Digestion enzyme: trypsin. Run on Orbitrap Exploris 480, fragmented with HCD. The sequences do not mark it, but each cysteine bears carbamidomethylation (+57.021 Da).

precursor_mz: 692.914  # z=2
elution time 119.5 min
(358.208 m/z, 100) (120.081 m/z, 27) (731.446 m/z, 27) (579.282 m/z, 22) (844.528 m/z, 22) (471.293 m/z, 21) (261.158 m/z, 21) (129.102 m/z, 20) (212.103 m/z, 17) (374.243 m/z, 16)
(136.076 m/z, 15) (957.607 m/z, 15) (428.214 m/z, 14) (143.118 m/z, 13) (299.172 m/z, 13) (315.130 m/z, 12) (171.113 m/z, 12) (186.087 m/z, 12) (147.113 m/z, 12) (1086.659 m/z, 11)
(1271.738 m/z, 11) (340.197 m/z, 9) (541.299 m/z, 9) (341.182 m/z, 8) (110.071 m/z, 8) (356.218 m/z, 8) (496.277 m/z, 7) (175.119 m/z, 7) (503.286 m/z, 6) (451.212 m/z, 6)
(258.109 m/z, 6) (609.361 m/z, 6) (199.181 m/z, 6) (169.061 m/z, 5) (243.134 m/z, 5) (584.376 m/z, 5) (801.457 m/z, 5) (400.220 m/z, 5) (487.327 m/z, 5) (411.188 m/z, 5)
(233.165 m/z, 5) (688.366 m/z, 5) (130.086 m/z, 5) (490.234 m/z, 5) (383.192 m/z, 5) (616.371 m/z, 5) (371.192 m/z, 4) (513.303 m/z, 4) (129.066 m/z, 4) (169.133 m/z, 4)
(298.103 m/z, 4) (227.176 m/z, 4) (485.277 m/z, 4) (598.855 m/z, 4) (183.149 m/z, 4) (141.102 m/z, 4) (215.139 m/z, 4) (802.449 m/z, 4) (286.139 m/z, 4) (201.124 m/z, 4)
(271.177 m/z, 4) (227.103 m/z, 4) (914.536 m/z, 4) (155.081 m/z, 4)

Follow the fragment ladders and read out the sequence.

With m/z 692.914 and charge 2+, the precursor has a neutral mass of 1383.813 Da.

Beginning at water plus a proton (19.018), read the y ions from the C-terminus:
y1 147.113: +128.095 = K
y2 261.158: +114.045 = N
y3 358.208: +97.050 = P
y4 471.293: +113.085 = L/I
y5 584.376: +113.083 = L/I
y6 731.446: +147.070 = F
y7 844.528: +113.082 = L/I
y8 957.607: +113.079 = L/I
y9 1086.659: +129.052 = E
y11 1271.738: +185.079 = a gap that may be A + N, or G + Q (this step gives no order)
End of the y ladder to MH+: 113.08 = L/I

Reading the b ions from the N-terminus, with a proton (1.007) as the start:
b2 171.113: +170.106 = a gap that may be A + V, or G + L/I (this step gives no order)
b3 299.172: +128.059 = Q
b4 428.214: +129.042 = E
b5 541.299: +113.085 = L/I
b7 801.457: +260.158 = a gap that may be F + L/I (this step gives no order)
b8 914.536: +113.079 = L/I

The complement of y 1271.738 lies 57.02 from b 171.113: G

The match is IGQELIFLLPNK (calculated mass 1383.813 Da). The steps do not tell L from I, so the letters chosen there are not shown by the ladders.

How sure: firm, 99%
Fragment assignments: 147.113 y(1) +K | 261.158 y(2) +N | 358.208 y(3) +P | 471.293 y(4) +L | 584.376 y(5) +L | 731.446 y(6) +F | 844.528 y(7) +I | 957.607 y(8) +L | 1086.659 y(9) +E | 1271.738 y(11) +GQ | 171.113 b(2) +IG | 299.172 b(3) +Q | 428.214 b(4) +E | 541.299 b(5) +L | 801.457 b(7) +IF | 914.536 b(8) +L | 129.102 y(1)-18 | 130.086 y(1)-17 | 340.197 y(3)-18 | 341.182 y(3)-17 | 598.855 y(10)-18^2 | 411.188 b(4)-17 | 143.118 a(2) | 271.177 a(3) | 400.220 a(4) | 513.303 a(5) | 186.087 int. GQ | 199.181 int. LI-28 | 212.103 int. PN | 215.139 int. EL-28 | 227.176 int. LI | 243.134 int. EL | 258.109 int. QE | 315.130 int. GQE | 356.218 int. ELI | 371.192 int. QEL | 374.243 int. LIF | 487.327 int. LIFL | 503.286 int. ELIF | 120.081 immonium F